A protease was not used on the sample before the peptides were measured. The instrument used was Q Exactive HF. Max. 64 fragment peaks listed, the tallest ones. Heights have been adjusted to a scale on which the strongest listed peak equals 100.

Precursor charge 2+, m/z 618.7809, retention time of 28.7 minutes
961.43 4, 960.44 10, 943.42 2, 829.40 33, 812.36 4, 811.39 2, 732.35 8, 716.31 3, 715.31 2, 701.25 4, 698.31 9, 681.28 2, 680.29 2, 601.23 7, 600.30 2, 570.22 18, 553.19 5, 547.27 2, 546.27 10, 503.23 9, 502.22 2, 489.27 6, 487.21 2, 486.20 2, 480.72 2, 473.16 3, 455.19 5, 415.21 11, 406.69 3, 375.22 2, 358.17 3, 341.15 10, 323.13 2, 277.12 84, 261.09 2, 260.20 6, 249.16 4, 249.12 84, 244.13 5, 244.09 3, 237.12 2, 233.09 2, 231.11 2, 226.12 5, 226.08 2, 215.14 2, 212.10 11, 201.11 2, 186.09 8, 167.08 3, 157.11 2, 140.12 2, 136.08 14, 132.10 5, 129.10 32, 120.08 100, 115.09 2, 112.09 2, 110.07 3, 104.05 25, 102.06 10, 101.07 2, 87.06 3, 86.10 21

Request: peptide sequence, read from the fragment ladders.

The 2+ precursor ion, m/z 618.7809, has neutral mass 1235.547 Da.

y series, read from the C-terminus, beginning at water plus a proton (19.018):
y1 132.10: +113.08 = L/I
y2 260.20: +128.10 = K
y3 375.22: +115.02 = D
y4 489.27: +114.05 = N
y6 732.35: +243.08 = a gap that could be D + Q, or E + N
y7 829.40: +97.05 = P
y8 960.44: +131.04 = M
Last y ion to MH+: 276.11 = a gap that could be E + F

Result: {276.11}MP{243.08}NDKL, incomplete where a mass is shown. Read L as L or I.

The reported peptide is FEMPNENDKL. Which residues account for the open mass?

- FE: calculated 276.111, observed 276.11
- NE: calculated 243.086, observed 243.08
Its calculated mass is 1235.549 Da, and the precursor gives 1235.547.

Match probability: 99%
Peak labels:
86.10	L/I immonium
87.06	N immonium
102.06	E immonium
104.05	M immonium
120.08	F immonium
132.10	y1
212.10	int PN
226.08	int NE-H2O
233.09	int EM-CO
244.09	int NE
244.13	int DK
249.12	a2
260.20	y2
261.09	int EM
277.12	b2
323.13	int PNE-H2O
341.15	int PNE
358.17	int NDK
375.22	y3
406.69	y7-NH3^2
415.21	y7^2
455.19	int PNEN
473.16	int NEND
480.72	y8^2
487.21	int ENDK
489.27	y4
570.22	int PNEND
600.30	y5-H2O
698.31	int PNENDK
732.35	y6
811.39	y7-H2O
829.40	y7
943.42	y8-NH3
960.44	y8